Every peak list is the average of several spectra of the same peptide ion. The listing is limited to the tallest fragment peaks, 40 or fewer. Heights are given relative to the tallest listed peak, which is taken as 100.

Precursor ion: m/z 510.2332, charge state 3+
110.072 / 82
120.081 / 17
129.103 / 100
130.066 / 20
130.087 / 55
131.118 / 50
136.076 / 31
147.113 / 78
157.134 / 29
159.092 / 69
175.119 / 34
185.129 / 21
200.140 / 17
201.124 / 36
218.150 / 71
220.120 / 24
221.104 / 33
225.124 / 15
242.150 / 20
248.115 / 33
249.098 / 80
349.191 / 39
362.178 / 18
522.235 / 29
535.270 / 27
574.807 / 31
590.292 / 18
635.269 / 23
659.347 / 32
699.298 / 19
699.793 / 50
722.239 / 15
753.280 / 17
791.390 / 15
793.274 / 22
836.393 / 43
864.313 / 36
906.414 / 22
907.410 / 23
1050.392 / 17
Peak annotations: imm. H = 110.072 | y1-H2O = 129.103 | y1-NH3 = 130.087 | y1 = 147.113 | imm. W = 159.092 | y2-H2O = 200.140 | y2-NH3 = 201.124 | y2 = 218.150 | b2-NH3 = 225.124 | b2 = 242.150 | y3 = 349.191 | y9²⁺ = 522.235 | y4 = 535.270 | y11-H2O²⁺ = 635.269 | y12-H2O²⁺ = 699.298 | y12-NH3²⁺ = 699.793 | y7 = 791.390 | y8 = 906.414 | y8 M+1 = 907.410
Top hit: LQEDHDNAAWMAK, confident, 99%
Molecular formula: C65H97N19O22S; Theoretical neutral mass: 1527.6776 Da; Intensity explained: 56%; Backbone bonds with an ion: 8 of 12; Residues the ladder does not order: L1-Q2, E3-D4, N7-A9

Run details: Biological source: Escherichia coli. Which fragmentation method? HCD.